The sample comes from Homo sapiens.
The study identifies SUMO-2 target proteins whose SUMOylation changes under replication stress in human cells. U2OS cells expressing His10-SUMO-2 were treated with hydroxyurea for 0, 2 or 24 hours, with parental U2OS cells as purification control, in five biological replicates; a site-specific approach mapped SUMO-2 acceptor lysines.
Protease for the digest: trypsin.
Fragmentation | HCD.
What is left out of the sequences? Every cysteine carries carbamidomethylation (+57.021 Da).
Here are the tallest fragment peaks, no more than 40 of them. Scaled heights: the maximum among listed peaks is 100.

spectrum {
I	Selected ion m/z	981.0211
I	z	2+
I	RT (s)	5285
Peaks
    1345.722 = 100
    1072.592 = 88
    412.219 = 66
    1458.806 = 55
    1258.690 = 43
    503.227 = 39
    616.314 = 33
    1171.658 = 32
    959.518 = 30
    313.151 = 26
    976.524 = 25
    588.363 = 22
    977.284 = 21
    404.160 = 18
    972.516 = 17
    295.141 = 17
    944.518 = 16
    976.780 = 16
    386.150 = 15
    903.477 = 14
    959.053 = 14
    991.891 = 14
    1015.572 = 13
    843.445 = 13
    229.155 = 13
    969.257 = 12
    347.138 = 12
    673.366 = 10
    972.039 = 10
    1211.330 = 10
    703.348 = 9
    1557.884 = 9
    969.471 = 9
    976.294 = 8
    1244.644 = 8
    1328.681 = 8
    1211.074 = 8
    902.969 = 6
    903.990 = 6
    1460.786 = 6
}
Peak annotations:
y4 588.36
y8 1015.57
y9 +G 1072.59
y10 +V 1171.66
y11 +S 1258.69
y12 +S 1345.72
y12²⁺ 673.37
y13 +I 1458.81
y14 +V 1557.88
y16²⁺ +SC 902.97
b3 +[Carbamyl]-LSC 404.16
b4 +V 503.23
b5 +I 616.31
b6 +S 703.35
y12-NH3 1328.68
b3-H2O 386.15
parent-NH3²⁺ 972.52
int SCV 347.14
Putative IDs:
1. [Carbamyl]-LSCVISSVGANEIWVRK, probability 0.99
Modified residues: carbamylation on the N-terminus
Chemical formula: C85H141N25O26S
Calculated monoisotopic mass: 1960.0200 Da
Explained intensity: 59%
Cleavages seen: 9 of 16
Protein's organism: Homo sapiens
Observed mass: 1960.028 Da